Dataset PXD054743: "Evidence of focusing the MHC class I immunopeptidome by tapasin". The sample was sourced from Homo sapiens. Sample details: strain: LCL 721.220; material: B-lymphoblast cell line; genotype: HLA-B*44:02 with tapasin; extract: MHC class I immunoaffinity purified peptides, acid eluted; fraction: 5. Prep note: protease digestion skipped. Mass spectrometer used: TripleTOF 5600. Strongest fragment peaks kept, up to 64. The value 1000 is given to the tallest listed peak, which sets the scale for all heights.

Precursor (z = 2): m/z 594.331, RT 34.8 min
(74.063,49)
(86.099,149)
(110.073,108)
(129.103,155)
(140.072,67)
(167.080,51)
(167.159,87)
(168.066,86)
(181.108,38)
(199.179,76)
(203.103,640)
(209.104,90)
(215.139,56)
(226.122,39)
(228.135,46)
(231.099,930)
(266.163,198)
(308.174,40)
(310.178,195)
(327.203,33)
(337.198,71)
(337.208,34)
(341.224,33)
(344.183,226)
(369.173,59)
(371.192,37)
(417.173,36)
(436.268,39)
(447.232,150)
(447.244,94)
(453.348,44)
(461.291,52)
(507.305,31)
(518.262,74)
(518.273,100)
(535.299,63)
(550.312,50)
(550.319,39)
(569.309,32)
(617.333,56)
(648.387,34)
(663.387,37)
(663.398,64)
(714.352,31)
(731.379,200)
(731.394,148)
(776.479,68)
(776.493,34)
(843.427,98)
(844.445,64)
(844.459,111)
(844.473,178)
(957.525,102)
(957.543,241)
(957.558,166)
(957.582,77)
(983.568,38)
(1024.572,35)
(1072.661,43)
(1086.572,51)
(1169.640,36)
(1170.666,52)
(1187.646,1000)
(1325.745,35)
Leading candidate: TELLNVAHKY [confident]
Calculated monoisotopic mass: 1186.6346 Da; Bond coverage: 7 of 9; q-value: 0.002; Protein's organism: Homo sapiens; Residues the ladder does not order: T1-E2, K9-Y10
Explained peaks: imm L/I at 86.099; imm H at 110.073; AH-CO internal at 181.108; a2 at 203.103; AH internal at 209.104; LN internal at 228.135; b2 at 231.099; HK internal at 266.163; VAH internal at 308.174; y2 at 310.178; LNV internal at 327.203; AHK internal at 337.198; b3 at 344.183; VAHK internal at 436.268; y3 at 447.232; y4 at 518.273; y5 at 617.333; y6-NH3 at 714.352; y6 at 731.379; y7 at 844.473; y8 at 957.558; prec at 1187.646